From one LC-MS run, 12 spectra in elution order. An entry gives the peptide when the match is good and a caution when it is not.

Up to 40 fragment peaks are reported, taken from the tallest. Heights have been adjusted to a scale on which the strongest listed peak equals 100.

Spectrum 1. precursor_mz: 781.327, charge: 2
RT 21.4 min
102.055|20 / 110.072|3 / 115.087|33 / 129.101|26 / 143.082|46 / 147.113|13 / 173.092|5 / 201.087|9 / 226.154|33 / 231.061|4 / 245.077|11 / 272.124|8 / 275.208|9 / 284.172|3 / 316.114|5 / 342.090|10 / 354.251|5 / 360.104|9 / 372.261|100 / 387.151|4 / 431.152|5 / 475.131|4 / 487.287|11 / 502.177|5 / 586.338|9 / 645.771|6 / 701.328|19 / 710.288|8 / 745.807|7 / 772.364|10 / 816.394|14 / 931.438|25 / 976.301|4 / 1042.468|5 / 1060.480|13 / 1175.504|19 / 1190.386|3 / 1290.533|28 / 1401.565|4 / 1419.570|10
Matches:
1. AAEDDEDDDVDPKK [0.99]
Molecular formula: C62H96N16O31
Backbone bonds with an ion: 11 of 13
Ions assigned: 147.113 -> y1, 275.208 -> y2, 372.261 -> y3, 487.287 -> y4, 931.438 -> y8, 1060.480 -> y9, 1175.504 -> y10, 1290.533 -> y11, 645.771 -> y11++, 1419.570 -> y12, 710.288 -> y12++, 745.807 -> y13++, 143.082 -> b2, 272.124 -> b3, 387.151 -> b4, 502.177 -> b5, 976.301 -> b9, 1190.386 -> b11, 129.101 -> y1-H2O, 354.251 -> y3-H2O, 1042.468 -> y9-H2O, 1401.565 -> y12-H2O, 115.087 -> a2, 173.092 -> int AE-CO, 201.087 -> int AE, 226.154 -> int PK, 231.061 -> int DD, 245.077 -> int ED, 316.114 -> int AED, 360.104 -> int EDD, 475.131 -> int DDED, 102.055 -> imm. E

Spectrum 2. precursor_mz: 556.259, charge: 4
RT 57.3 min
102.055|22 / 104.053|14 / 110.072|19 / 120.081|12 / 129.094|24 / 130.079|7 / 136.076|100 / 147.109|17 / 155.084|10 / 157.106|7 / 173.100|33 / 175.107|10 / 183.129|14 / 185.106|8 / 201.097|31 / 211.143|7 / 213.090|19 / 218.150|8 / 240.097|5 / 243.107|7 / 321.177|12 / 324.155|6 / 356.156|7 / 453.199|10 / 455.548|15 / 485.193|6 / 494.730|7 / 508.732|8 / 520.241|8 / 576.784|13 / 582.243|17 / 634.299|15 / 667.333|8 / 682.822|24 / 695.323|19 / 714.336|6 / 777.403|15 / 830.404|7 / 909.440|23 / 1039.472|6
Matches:
1. LPPEEEYPDLSTHNNHMAK [0.90]
Molecular formula: C96H144N26O33S
Backbone bonds with an ion: 8 of 18
Ions assigned: 218.150 -> y2, 714.336 -> y6, 1039.472 -> y9, 520.241 -> y9++, 576.784 -> y10++, 634.299 -> y11++, 682.822 -> y12++, 455.548 -> y12+++, 211.143 -> b2, 695.323 -> b6, 667.333 -> a6, 324.155 -> int PPE, 453.199 -> int PPEE, 582.243 -> int PPEEE, 102.055 -> imm. E, 104.053 -> imm. M, 110.072 -> imm. H, 136.076 -> imm. Y

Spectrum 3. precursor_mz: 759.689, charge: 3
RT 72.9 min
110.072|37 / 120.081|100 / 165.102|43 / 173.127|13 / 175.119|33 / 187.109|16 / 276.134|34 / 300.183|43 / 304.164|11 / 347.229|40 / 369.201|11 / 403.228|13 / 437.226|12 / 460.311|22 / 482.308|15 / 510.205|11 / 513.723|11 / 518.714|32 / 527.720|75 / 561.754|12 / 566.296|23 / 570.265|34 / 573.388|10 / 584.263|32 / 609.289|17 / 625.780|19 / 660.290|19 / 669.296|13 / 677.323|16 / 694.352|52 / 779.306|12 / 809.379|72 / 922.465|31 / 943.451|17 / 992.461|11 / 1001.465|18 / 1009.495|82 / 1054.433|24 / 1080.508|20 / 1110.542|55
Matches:
1. FQSSHHESNLTSLDQYVER [0.99]
Molecular formula: C97H145N29O35
Backbone bonds with an ion: 11 of 18
Ions assigned: 175.119 -> y1, 304.164 -> y2, 403.228 -> y3, 566.296 -> y4, 694.352 -> y5, 809.379 -> y6, 922.465 -> y7, 1009.495 -> y8, 1110.542 -> y9, 1001.465 -> y17++, 276.134 -> b2, 1054.433 -> b9, 527.720 -> b9++, 584.263 -> b10++, 677.323 -> y5-NH3, 992.461 -> y8-NH3, 518.714 -> b9-H2O++, 625.780 -> b11-H2O++, 669.296 -> b12-H2O++, 110.072 -> imm. H, 120.081 -> imm. F

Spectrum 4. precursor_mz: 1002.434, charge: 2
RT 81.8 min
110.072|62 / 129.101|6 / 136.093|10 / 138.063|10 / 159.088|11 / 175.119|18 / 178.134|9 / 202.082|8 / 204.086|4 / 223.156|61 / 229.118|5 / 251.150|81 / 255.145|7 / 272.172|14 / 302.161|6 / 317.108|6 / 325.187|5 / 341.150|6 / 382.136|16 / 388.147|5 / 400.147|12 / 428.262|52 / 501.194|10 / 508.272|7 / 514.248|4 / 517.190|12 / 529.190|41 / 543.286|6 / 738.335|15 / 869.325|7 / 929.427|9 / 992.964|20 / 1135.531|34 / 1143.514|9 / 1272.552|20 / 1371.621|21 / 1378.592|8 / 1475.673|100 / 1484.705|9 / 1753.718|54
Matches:
1. HLC[+45.9877]EPGADGSETFADGVPR [0.90]
Molecular formula: C83H126N24O30S2
Backbone bonds with an ion: 8 of 18
Ions assigned: 175.119 -> y1, 272.172 -> y2, 428.262 -> y4, 543.286 -> y5, 1135.531 -> y11, 1475.673 -> y15, 738.335 -> y15++, 1753.718 -> y17, 251.150 -> b2, 400.147 -> b3, 529.190 -> b4, 869.325 -> b8, 255.145 -> y2-NH3, 382.136 -> b3-H2O, 223.156 -> a2, 501.194 -> a4, 110.072 -> imm. H

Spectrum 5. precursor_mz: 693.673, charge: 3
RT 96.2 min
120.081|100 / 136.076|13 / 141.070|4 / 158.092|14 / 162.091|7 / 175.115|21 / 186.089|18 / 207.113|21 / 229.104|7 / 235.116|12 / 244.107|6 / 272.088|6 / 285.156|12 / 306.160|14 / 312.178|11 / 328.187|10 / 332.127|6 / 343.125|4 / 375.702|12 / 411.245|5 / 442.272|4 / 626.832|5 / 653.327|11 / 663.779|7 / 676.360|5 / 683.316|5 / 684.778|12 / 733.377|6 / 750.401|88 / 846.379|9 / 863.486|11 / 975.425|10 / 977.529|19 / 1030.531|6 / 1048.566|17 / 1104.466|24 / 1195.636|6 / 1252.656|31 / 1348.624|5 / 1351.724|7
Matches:
1. FSDSAGYVGFANLPNQVHR [0.99]
Molecular formula: C93H135N27O28
Backbone bonds with an ion: 9 of 18
Ions assigned: 312.178 -> y2, 411.245 -> y3, 750.401 -> y6, 375.702 -> y6++, 863.486 -> y7, 977.529 -> y8, 1048.566 -> y9, 1195.636 -> y10, 1252.656 -> y11, 626.832 -> y11++, 1351.724 -> y12, 676.360 -> y12++, 158.092 -> y1-NH3, 733.377 -> y6-NH3, 332.127 -> b3-H2O, 207.113 -> a2, 186.089 -> int AN, 120.081 -> imm. F, 136.076 -> imm. Y

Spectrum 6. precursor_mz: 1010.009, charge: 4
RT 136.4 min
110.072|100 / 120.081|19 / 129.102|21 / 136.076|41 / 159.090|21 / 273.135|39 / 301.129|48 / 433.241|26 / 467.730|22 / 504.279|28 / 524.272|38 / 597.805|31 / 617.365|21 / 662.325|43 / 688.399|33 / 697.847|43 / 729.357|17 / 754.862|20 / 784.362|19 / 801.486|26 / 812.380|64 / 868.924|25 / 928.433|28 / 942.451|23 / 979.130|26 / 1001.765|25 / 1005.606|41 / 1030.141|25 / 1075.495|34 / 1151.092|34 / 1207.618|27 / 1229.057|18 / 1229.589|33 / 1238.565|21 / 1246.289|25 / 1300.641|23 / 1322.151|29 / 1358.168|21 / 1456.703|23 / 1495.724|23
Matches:
1. HYGVKPHDIFEANDLFENTNHTQVQSTLIALASQAK [0.90]
Molecular formula: C179H274N50O57
Backbone bonds with an ion: 17 of 35
Ions assigned: 433.241 -> y4, 504.279 -> y5, 617.365 -> y6, 688.399 -> y7, 801.486 -> y8, 1151.092 -> y21++, 1207.618 -> y22++, 1322.151 -> y24++, 1495.724 -> y27++, 1246.289 -> y34+++, 1300.641 -> y35+++, 301.129 -> b2, 467.730 -> b8++, 524.272 -> b9++, 597.805 -> b10++, 662.325 -> b11++, 697.847 -> b12++, 754.862 -> b13++, 812.380 -> b14++, 868.924 -> b15++, 942.451 -> b16++, 979.130 -> b25+++, 129.102 -> y1-H2O, 273.135 -> a2, 110.072 -> imm. H, 120.081 -> imm. F, 136.076 -> imm. Y

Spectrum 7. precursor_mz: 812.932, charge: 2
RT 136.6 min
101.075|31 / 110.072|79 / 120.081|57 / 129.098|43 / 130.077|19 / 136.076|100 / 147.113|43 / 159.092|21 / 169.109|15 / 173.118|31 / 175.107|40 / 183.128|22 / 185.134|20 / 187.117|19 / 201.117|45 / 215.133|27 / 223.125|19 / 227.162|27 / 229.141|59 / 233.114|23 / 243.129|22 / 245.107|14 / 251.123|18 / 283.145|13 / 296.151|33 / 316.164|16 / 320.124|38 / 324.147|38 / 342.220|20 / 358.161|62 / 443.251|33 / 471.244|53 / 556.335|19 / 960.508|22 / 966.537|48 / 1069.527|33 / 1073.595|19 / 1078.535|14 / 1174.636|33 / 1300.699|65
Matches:
1. YSSITLNNDIMLIK [0.90]
Molecular formula: C72H121N17O23S
Backbone bonds with an ion: 4 of 13
Ions assigned: 147.113 -> y1, 960.508 -> y8, 1073.595 -> y9, 1174.636 -> y10, 320.124 -> b3-H2O, 136.076 -> imm. Y

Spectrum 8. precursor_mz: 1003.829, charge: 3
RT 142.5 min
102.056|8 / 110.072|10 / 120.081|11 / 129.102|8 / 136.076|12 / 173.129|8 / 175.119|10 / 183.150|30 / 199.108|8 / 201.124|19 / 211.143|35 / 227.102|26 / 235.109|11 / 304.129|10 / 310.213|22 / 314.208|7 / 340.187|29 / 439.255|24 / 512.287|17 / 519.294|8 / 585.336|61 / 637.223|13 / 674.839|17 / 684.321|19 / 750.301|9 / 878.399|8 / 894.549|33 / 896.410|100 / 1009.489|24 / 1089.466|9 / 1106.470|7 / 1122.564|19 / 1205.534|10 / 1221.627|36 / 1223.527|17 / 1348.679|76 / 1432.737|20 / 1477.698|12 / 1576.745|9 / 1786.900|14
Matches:
1. YASIC[+45.9877]QQNGIVPIVEPEILPDGDHDLK [0.90]
Molecular formula: C132H209N33O43S2
Backbone bonds with an ion: 9 of 26
Ions assigned: 512.287 -> y4, 684.321 -> y6, 896.410 -> y8, 1009.489 -> y9, 1122.564 -> y10, 1348.679 -> y12, 674.839 -> y12++, 1477.698 -> y13, 1786.900 -> y16, 235.109 -> b2, 129.102 -> y1-H2O, 878.399 -> y8-H2O, 304.129 -> b3-H2O, 1106.470 -> b10-H2O, 1205.534 -> b11-H2O, 173.129 -> int SI-CO, 183.150 -> int PI-CO, 199.108 -> int EP-CO, 201.124 -> int SI, 211.143 -> int PI, 227.102 -> int EP, 310.213 -> int IVP, 340.187 -> int PEI, 439.255 -> int PIVE, 637.223 -> int PDGDHD, 102.056 -> imm. E, 110.072 -> imm. H, 136.076 -> imm. Y

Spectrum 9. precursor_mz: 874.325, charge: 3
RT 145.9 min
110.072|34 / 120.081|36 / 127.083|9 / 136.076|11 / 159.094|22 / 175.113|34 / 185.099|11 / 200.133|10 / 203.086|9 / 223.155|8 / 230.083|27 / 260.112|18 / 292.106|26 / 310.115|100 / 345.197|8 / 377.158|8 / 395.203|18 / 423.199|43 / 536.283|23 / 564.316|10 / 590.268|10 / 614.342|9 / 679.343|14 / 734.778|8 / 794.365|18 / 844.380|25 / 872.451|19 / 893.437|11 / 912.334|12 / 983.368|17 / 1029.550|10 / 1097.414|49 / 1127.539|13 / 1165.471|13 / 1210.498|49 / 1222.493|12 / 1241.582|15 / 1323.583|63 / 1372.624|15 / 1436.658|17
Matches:
1. DNFWEMGDTGPC[+45.9877]GPC[+45.9877]SEIHYDR [0.60]
Ions assigned: 590.268 -> y4, 1165.471 -> y9, 1222.493 -> y10, 734.778 -> y12++, 110.072 -> imm. H, 120.081 -> imm. F, 136.076 -> imm. Y, 159.094 -> imm. W

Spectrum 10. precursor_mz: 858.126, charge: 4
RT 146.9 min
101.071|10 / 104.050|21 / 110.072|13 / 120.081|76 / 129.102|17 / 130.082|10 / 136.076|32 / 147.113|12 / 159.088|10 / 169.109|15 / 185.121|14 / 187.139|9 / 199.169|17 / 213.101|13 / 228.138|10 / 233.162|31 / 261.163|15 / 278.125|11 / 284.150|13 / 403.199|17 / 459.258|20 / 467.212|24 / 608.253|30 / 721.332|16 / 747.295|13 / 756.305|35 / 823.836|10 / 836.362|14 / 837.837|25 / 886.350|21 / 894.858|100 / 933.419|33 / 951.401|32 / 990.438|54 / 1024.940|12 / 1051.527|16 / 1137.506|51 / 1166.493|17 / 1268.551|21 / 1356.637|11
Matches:
1. LFPASLNQEDMHGDSEYNIMFGPDIC[+45.9877]GPGTK [0.90]
Molecular formula: C148H221N37O49S4
Backbone bonds with an ion: 11 of 30
Ions assigned: 147.113 -> y1, 459.258 -> y5, 608.253 -> y6, 721.332 -> y7, 836.362 -> y8, 933.419 -> y9, 467.212 -> y9++, 990.438 -> y10, 1137.506 -> y11, 1268.551 -> y12, 261.163 -> b2, 1024.940 -> b18++, 129.102 -> y1-H2O, 233.162 -> a2, 403.199 -> int FPAS, 101.071 -> imm. Q, 110.072 -> imm. H, 120.081 -> imm. F, 136.076 -> imm. Y

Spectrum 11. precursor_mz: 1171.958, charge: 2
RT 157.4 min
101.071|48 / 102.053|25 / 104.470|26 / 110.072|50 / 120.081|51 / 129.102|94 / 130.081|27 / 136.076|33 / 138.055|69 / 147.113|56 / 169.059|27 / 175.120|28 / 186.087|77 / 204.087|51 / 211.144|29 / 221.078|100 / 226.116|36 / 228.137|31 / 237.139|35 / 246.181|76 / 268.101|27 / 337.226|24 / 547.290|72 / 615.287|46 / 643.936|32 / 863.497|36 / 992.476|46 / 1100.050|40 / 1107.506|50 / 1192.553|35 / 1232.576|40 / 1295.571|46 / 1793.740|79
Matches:
1. ANC[+45.9877]SQFC[+45.9877]TTGMDGGMSIWDVK [0.90]
Molecular formula: C95H147N25O32S6
Backbone bonds with an ion: 8 of 20
Ions assigned: 147.113 -> y1, 246.181 -> y2, 547.290 -> y4, 992.476 -> y9, 1107.506 -> y10, 1295.571 -> y12, 1793.740 -> y16, 186.087 -> b2, 129.102 -> y1-H2O, 169.059 -> b2-NH3, 101.071 -> imm. Q, 120.081 -> imm. F

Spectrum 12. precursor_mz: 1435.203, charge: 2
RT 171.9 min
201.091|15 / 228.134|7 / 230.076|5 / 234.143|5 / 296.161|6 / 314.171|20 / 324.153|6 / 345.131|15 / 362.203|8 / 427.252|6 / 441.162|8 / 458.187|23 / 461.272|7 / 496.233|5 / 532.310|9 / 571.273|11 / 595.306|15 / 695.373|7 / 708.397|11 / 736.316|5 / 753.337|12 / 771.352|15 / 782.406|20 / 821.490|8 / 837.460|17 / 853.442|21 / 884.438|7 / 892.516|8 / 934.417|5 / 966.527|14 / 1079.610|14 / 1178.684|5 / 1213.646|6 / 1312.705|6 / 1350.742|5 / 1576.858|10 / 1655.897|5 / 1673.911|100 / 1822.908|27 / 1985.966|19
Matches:
1. EAILNDDIYC[+45.9877]PPETAVLLASYAVQSK [0.99]
Molecular formula: C127H201N29O42S2
Backbone bonds with an ion: 17 of 25
Ions assigned: 234.143 -> y2, 362.203 -> y3, 461.272 -> y4, 532.310 -> y5, 695.373 -> y6, 782.406 -> y7, 853.442 -> y8, 966.527 -> y9, 1079.610 -> y10, 1178.684 -> y11, 1576.858 -> y15, 1673.911 -> y16, 837.460 -> y16++, 1822.908 -> y17, 1985.966 -> y18, 314.171 -> b3, 427.252 -> b4, 771.352 -> b7, 884.438 -> b8, 1655.897 -> y16-H2O, 296.161 -> b3-H2O, 753.337 -> b7-H2O, 228.134 -> int LN, 230.076 -> int ND, 324.153 -> int PPE, 458.187 -> int LNDD, 595.306 -> int PPETAV

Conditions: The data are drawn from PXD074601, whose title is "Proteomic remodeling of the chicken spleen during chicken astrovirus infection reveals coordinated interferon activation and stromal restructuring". Origin (species): Gallus gallus. Experimental condition: strain: specific-pathogen-free White Leghorn; material: spleen; time: 4 days post-infection. The sample was digested using trypsin. Instrument = Q Exactive.